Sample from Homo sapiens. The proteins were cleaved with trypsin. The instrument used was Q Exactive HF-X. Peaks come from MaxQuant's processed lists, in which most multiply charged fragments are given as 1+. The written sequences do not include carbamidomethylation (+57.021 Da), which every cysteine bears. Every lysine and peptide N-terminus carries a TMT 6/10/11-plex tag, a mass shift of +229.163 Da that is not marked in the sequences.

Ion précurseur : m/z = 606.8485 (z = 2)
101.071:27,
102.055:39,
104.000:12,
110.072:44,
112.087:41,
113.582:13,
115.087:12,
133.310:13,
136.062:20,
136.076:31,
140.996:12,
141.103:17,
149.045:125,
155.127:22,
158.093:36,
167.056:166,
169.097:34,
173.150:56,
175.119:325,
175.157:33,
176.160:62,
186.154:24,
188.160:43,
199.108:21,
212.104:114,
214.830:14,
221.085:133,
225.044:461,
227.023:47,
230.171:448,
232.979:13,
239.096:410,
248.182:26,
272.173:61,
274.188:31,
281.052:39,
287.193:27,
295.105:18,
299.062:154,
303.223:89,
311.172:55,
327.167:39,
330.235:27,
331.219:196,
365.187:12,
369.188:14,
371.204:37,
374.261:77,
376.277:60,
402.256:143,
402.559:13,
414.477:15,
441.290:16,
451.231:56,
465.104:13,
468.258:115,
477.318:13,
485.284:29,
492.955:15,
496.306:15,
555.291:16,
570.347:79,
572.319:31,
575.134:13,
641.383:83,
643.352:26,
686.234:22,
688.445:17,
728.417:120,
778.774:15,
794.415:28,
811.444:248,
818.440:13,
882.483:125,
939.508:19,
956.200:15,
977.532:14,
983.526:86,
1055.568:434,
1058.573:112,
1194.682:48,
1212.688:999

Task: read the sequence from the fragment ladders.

Precursor neutral mass is 1211.682 Da (m/z 606.8485, charge state 2+).

From a start of water plus a proton (19.018), the y ions read from the C-terminal end:
y1 175.119: +156.101 = R
y2 274.188: +99.069 = V
y4 485.284: +211.096 = possibly N + P
y5 572.319: +87.035 = S
y6 643.352: +71.033 = A
y8 811.444: +168.092 = possibly A + P
y9 882.483: +71.039 = A
From the final y ion to the whole peptide (MH+): 330.21 = T with the terminal +229.16

The b series is read from the N-terminus and starts from a proton (1.007):
b1 331.219: +330.212 = T with the terminal +229.16
b2 402.256: +71.037 = A
b4 570.347: +168.091 = possibly A + P
b5 641.383: +71.036 = A
b6 728.417: +87.034 = S
b8 939.508: +211.091 = possibly N + P
From the last b ion up to MH+ less water: 255.17 = possibly R + V

Result: TA[168.091 Da]AS[211.091 Da]VR, incomplete where a mass is shown.

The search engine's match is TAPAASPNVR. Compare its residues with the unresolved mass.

- PA: calculated 168.090, observed 168.091
- PN: calculated 211.096, observed 211.091
Its calculated mass is 1211.683 Da, and the precursor gives 1211.682.

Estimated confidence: 99%
Peak annotations:
112.087  immonium R-NH3
158.093  y1-NH3
175.119  y1
230.171  whole tag
274.188  y2
303.223  a1
311.172  int PNV
327.167  int PAAS
331.219  b1
371.204  y3-NH3
374.261  a2
402.256  b2
468.258  y4-NH3
485.284  y4
555.291  y5-NH3
570.347  b4
572.319  y5
641.383  b5
643.352  y6
728.417  b6
794.415  y8-NH3
811.444  y8
882.483  y9
939.508  b8
1212.688  p